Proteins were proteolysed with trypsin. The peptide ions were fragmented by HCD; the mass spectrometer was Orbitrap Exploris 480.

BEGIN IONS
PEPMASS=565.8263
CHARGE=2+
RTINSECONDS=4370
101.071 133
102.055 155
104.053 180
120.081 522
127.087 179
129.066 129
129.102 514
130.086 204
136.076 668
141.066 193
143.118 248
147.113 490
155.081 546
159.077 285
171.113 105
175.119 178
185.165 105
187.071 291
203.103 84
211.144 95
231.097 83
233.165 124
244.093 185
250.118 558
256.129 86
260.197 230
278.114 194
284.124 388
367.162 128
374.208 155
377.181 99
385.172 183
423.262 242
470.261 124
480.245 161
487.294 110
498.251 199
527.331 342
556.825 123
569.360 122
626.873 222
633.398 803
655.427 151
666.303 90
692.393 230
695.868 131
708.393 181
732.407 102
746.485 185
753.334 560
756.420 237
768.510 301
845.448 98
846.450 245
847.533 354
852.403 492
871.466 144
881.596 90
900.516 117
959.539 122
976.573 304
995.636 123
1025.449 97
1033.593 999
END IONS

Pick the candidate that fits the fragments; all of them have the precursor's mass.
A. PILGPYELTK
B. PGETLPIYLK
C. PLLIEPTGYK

PGETLPIYLK (B). b and y ions matched to peaks: 3 for A, 13 for B and 3 for C.

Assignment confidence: near certain
Assigned peaks:
  102.055 imm. E
  127.087 a2
  129.102 y1-H2O
  130.086 y1-NH3
  136.076 imm. Y
  147.113 y1
  155.081 b2
  159.077 int(GE-CO)
  187.071 int(GE)
  203.103 int(ET-CO)
  211.144 int(LP)
  231.097 int(ET)
  256.129 a3
  260.197 y2
  284.124 b3
  367.162 b4-H2O
  374.208 int(PIY)
  385.172 b4
  423.262 y3
  470.261 a5
  480.245 b5-H2O
  487.294 int(LPIY)
  498.251 b5
  556.825 precursor-H2O(2+)
  633.398 y5
  708.393 b7
  746.485 y6
  847.533 y7
  959.539 y8-NH3
  976.573 y8
  1033.593 y9